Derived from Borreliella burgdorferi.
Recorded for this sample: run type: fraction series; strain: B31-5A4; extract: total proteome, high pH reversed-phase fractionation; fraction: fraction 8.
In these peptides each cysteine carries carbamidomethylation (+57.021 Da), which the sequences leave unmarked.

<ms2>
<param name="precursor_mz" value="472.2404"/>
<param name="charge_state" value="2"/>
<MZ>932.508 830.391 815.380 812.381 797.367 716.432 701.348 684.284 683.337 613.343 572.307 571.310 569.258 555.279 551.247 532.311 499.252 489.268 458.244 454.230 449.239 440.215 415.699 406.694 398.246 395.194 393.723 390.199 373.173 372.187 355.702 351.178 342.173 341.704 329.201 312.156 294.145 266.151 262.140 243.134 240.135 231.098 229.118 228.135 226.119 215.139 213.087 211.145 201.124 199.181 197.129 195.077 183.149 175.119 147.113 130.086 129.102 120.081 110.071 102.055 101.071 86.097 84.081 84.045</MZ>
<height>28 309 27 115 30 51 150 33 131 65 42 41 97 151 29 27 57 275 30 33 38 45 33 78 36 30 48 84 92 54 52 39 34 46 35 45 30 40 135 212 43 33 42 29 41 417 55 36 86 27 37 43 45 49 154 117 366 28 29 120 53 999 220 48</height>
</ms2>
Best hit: LELN[Deamidated]PNN[Deamidated]K (60%) or LELNPN[Deamidated]N[Deamidated]K (35%)
These differ only in where the modification sits.
Fragment annotation, taking the likeliest candidate: immonium E-H2O (84.05), immonium K-NH3 (84.08), immonium L/I (86.10), immonium E (102.06), y1-H2O (129.10), y1-NH3 (130.09), y1 (147.11), int(LN[Deamidated]-CO) (201.12), int(N[Deamidated]P) (213.09), a2 (215.14), int(LN[Deamidated]) (229.12), b2 (243.13), y2 (262.14), y6++ (351.18), y7-H2O++ (406.69), y7++ (415.70), int(LN[Deamidated]PN) (440.22), y6 (701.35), b7 (797.37), y7-H2O (812.38), y7 (830.39)